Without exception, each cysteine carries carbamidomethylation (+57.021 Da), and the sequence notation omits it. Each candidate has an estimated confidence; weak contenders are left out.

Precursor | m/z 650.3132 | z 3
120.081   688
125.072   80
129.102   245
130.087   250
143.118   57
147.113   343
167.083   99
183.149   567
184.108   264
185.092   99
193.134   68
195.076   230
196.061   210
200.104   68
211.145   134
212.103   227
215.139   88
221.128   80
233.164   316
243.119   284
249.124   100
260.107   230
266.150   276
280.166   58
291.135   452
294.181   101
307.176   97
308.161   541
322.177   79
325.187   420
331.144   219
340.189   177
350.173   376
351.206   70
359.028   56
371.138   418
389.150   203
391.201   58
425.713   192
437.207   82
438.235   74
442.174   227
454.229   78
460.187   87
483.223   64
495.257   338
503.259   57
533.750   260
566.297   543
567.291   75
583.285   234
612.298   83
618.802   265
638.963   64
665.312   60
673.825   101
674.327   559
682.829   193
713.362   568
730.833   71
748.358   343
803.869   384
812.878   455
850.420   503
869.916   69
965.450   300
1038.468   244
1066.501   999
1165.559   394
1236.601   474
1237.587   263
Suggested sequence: NPIEMQAVTDHFAGSGFK, probability 0.99
Modifications: none
Formula: C86H129N23O27S
Monoisotopic mass: 1947.9149 Da
Precursor mass error: +1.5 ppm
Share of listed intensity explained: 77%
Bonds covered: 17 of 17
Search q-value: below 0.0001
Source protein: Aspartate--tRNA(Asp/Asn) ligase (aspS, Q57DZ8)
Residues: 295-312
Protein's organism: Brucella abortus
Interpreted peaks: 120.081 Imm-F | 129.102 y1-H2O+ | 130.087 y1-NH3+ | 147.113 y1+ | 183.149 internal PI-CO | 184.108 a2+ | 195.076 b2-NH3+ | 200.104 internal QA | 211.145 internal PI | 212.103 b2+ | 260.107 internal MQ | 294.181 y2+ | 307.176 b3-H2O+ | 308.161 b3-NH3+ | 322.177 internal PIE-H2O | 325.187 b3+ | 331.144 internal MQA | 340.189 internal PIE | 351.206 y3+ | 371.138 internal EMQ-H2O | 389.150 internal EMQ | 425.713 y8++ | 437.207 b4-NH3+ | 438.235 y4+ | 454.229 b4+ | 460.187 internal EMQA | 483.223 y9++ | 495.257 y5+ | 533.750 y10++ | 566.297 y6+ | 583.285 y11++ | 612.298 y17+++ | 618.802 y12++ | 673.825 y13-H2O++ | 674.327 y13-NH3++ | 682.829 y13++ | 713.362 y7+ | 748.358 y14++ | 803.869 y15-H2O++ | 812.878 y15++ | 850.420 y8+ | 965.450 y9+ | 1066.501 y10+ | 1165.559 y11+ | 1236.601 y12+

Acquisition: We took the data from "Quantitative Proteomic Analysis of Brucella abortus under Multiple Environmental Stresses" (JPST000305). The biological source of the sample is Brucella abortus. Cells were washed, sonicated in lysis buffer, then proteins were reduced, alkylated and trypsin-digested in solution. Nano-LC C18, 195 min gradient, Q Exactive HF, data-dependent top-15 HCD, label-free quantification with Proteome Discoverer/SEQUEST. Sample conditions: strain: 104-M; material: cells. The protease here was trypsin.